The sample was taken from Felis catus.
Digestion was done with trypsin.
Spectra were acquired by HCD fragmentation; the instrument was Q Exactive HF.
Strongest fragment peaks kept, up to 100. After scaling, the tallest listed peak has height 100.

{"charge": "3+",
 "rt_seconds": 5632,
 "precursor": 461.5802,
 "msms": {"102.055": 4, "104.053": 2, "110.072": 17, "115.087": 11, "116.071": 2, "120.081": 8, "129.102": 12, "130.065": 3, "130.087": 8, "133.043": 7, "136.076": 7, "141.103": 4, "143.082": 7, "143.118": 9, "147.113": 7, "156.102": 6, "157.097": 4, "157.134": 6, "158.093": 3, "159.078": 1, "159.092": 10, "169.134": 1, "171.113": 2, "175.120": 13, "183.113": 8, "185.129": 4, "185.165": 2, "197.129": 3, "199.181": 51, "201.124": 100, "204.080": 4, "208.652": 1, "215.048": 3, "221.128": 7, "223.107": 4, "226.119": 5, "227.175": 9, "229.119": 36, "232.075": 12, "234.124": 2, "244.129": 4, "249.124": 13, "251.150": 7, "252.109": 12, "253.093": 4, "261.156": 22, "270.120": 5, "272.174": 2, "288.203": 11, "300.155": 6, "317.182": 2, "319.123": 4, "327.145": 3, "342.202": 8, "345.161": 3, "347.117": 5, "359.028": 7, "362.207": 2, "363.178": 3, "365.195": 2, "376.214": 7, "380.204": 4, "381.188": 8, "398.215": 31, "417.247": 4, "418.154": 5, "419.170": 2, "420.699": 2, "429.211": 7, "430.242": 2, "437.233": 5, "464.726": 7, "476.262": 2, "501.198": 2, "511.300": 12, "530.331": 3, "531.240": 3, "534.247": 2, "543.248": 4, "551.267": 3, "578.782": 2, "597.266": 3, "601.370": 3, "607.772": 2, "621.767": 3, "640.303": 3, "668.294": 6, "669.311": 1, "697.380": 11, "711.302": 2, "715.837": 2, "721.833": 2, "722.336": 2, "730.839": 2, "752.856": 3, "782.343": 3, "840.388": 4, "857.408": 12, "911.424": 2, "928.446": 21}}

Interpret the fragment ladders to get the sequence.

Converting the precursor at m/z 461.5802 (3+) to neutral mass gives 1381.719 Da.

y series, C-terminal end first, starting from the mass of water plus a proton (19.018):
y1 147.113: +128.095 = K
y2 261.156: +114.043 = N
y3 398.215: +137.059 = H
y4 511.300: +113.085 = L/I
y5 697.380: +186.080 = W
y6 857.408: +160.028 = C(+57.02)
y7 928.446: +71.038 = A
Remaining mass between the last y ion and MH+: 454.28 = a stretch that the mass alone does not identify

From a start of one proton (1.007), the b ions read from the N-terminal end:
b2 227.175: +226.168 = maybe L/I + L/I
b3 342.202: +115.027 = D

Joining the ladders at b 342.202 and y 928.446: 113.09 = L/I

Together the steps give [226.168 Da]DLAC[Carbamidomethyl]WLHNK, with each open stretch written as its mass. L = Leu or Ile.

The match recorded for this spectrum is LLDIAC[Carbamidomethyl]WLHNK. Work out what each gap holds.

226.168: LL, 226.168 by calculation
Its calculated mass is 1381.718 Da, and the precursor gives 1381.719.

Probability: 0.99
Labelled peaks: 147.113 -> y1, 261.156 -> y2, 398.215 -> y3, 511.300 -> y4, 697.380 -> y5, 857.408 -> y6, 429.211 -> y6^2, 928.446 -> y7, 464.726 -> y7^2, 578.782 -> y9^2, 227.175 -> b2, 342.202 -> b3, 129.102 -> y1-18, 130.087 -> y1-17, 244.129 -> y2-17, 380.204 -> y3-18, 381.188 -> y3-17, 840.388 -> y6-17, 420.699 -> y6-17^2, 911.424 -> y7-17, 199.181 -> a2, 300.155 -> internal DIA, 345.161 -> internal IAC[Carbamidomethyl], 365.195 -> internal LHN, 418.154 -> internal AC[Carbamidomethyl]W, 437.233 -> internal WLH, 531.240 -> internal IAC[Carbamidomethyl]W, 110.072 -> imm. H, 133.043 -> imm. C(cam), 159.092 -> imm. W